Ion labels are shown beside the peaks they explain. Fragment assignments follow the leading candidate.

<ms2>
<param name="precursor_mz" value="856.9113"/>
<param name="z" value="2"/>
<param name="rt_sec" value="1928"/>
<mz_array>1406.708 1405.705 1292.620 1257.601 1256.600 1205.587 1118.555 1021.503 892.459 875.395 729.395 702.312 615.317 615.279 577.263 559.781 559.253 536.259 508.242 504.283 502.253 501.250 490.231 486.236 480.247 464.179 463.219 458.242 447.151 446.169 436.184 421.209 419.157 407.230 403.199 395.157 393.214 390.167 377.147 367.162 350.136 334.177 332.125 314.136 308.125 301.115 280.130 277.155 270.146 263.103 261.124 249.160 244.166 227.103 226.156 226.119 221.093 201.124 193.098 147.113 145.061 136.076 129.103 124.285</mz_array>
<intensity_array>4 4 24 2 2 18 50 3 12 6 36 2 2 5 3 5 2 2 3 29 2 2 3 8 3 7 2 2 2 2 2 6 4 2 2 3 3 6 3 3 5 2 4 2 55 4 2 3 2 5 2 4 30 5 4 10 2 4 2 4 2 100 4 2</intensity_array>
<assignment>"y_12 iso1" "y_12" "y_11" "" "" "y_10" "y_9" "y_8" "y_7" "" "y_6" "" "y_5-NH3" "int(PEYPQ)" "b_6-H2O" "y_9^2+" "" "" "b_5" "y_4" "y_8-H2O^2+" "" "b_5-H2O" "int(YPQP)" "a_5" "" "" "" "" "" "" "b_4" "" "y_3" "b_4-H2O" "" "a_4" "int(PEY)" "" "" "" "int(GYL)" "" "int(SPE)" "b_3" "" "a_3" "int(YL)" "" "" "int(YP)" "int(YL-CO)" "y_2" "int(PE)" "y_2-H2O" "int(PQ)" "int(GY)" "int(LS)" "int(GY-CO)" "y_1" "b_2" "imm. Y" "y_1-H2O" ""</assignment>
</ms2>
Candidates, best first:
#1 SGYLSSPEYPQPYPK [0.99]
Mods: none; Elemental formula: C80H113N17O25; Precursor mass error: -0.8 ppm; Cleavages seen: 12 of 14; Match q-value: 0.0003; Order taken from the database: S1-G2, P10-Q11

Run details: Sample origin: Mus musculus. Conditions of this sample: material: blood plasma. Digested with trypsin. Fragmentation used: HCD.